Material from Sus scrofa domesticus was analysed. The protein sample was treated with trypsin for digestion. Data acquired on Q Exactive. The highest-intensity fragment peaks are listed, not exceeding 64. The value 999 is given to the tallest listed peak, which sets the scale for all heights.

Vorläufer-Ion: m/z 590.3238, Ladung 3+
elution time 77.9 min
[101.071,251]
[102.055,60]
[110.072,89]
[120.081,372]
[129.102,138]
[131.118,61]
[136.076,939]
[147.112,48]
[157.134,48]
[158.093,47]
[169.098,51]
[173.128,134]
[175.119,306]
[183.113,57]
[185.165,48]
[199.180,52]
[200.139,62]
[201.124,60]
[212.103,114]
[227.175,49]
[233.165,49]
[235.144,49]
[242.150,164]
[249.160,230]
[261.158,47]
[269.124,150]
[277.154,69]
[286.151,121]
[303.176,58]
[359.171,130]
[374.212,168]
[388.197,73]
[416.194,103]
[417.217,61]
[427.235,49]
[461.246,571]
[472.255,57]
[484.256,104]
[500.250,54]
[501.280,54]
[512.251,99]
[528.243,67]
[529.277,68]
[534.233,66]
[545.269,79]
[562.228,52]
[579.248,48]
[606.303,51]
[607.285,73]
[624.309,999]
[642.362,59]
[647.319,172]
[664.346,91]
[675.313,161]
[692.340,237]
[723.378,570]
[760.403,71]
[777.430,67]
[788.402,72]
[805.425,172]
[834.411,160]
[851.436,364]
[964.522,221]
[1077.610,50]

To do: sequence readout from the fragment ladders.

A neutral mass of 1767.950 Da follows from the precursor at m/z 590.3238 with charge 3+.

y ladder as read from the C-terminus, with water plus a proton (19.018) as the base:
y1 175.119: +156.101 = R
y2 303.176: +128.057 = Q
y3 374.212: +71.036 = A
y4 461.246: +87.034 = S
y5 624.309: +163.063 = Y
y6 723.378: +99.069 = V
y7 851.436: +128.058 = Q
y8 964.522: +113.086 = L/I
y9 1077.610: +113.088 = L/I
What is left from the last y ion to MH+: 691.35 = a stretch that the mass alone does not identify

b-ion ladder, read starting at the N-terminus, from a single proton (1.007):
b2 277.154: +276.147 = a gap that may be L/I + Y (this step gives no order)
b(n) 545.269: +268.115 = a gap that may be H + M (this step gives no order)
b(n) 692.340: +147.071 = F
b(n) 805.425: +113.085 = L/I

Putting the steps together: <276.147><268.115>FLLQVYSAQR. This is not a full sequence. I and L are not distinguished.

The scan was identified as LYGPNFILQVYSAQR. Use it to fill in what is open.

276.147 Da is LY, whose residues add up to 276.147.
268.115 Da is GPN, whose residues add up to 268.117.
Its calculated mass is 1767.931 Da, and the precursor gives 1767.950.

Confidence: good
Peak annotations: 101.071 immonium Q; 120.081 immonium F; 136.076 immonium Y; 158.093 y1-NH3; 175.119 y1; 199.180 internal IL-CO; 212.103 internal PN; 227.175 internal IL; 233.165 internal FI-CO; 242.150 internal LQ; 249.160 a2; 261.158 internal FI; 269.124 internal GPN; 277.154 b2; 286.151 y2-NH3; 303.176 y2; 359.171 internal PNF; 374.212 y3; 416.194 internal GPNF; 417.217 y7-H2O++; 461.246 y4; 472.255 internal PNFI; 528.243 b5-NH3; 545.269 b5; 606.303 y5-H2O; 607.285 y5-NH3; 624.309 y5; 664.346 a6; 675.313 b6-NH3; 692.340 b6; 723.378 y6; 777.430 a7; 788.402 b7-NH3; 805.425 b7; 834.411 y7-NH3; 851.436 y7; 964.522 y8; 1077.610 y9